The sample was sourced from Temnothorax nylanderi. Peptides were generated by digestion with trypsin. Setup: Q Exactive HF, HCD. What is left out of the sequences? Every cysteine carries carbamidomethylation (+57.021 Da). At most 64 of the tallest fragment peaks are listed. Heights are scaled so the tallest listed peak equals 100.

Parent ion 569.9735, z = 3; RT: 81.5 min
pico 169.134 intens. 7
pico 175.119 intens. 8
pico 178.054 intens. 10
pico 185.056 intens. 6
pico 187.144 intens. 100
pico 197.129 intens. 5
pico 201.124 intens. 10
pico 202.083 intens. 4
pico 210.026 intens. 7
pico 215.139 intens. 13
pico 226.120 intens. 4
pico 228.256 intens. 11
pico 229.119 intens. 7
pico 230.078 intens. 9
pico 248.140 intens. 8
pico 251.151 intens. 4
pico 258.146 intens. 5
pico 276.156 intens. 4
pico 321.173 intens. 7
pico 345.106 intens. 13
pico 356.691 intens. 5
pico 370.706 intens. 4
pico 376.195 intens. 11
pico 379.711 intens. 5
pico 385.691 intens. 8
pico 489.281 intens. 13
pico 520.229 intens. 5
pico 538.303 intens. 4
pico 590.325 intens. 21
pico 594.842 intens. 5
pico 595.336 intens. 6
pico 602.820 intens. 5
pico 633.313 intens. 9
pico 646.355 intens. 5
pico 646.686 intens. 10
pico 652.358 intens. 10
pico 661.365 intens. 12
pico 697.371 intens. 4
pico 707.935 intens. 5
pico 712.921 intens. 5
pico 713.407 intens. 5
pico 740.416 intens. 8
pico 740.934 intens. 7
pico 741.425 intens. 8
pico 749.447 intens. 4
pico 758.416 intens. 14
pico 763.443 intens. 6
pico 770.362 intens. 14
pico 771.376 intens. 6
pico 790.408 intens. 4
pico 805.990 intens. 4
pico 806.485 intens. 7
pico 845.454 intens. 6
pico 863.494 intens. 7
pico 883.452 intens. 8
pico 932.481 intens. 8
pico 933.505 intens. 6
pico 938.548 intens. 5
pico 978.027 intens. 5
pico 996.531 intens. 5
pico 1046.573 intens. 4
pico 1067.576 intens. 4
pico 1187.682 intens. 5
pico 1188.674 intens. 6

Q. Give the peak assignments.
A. 276.156 -> y2 +EK | 520.229 -> y4 +DE | 633.313 -> y5 +L | 770.362 -> y6 +H | 385.691 -> y6(2+) | 883.452 -> y7 +I | 996.531 -> y8 +L | 1067.576 -> y9 +A | 602.820 -> y10(2+) +H | 790.408 -> y13(2+) +DLF | 321.173 -> b5(2+) | 356.691 -> b6(2+) +A | 938.548 -> b8 +LI | 538.303 -> b9(2+) +H | 1188.674 -> b10 +L | 594.842 -> b10(2+) | 652.358 -> b11(2+) +D | 258.146 -> y2-H2O | 226.120 -> b2-H2O

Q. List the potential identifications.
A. KDLFHALIHLDEEK, 99%

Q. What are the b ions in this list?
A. b5, b6, b8, b9, b10 and b11.

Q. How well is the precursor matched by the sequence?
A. A theoretical m/z of 569.9737 puts the error at -0.3 ppm.

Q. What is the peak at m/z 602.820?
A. m/z 602.820 is identified as y10(2+), representing the last 10 residues (HALIHLDEEK), charge 2+.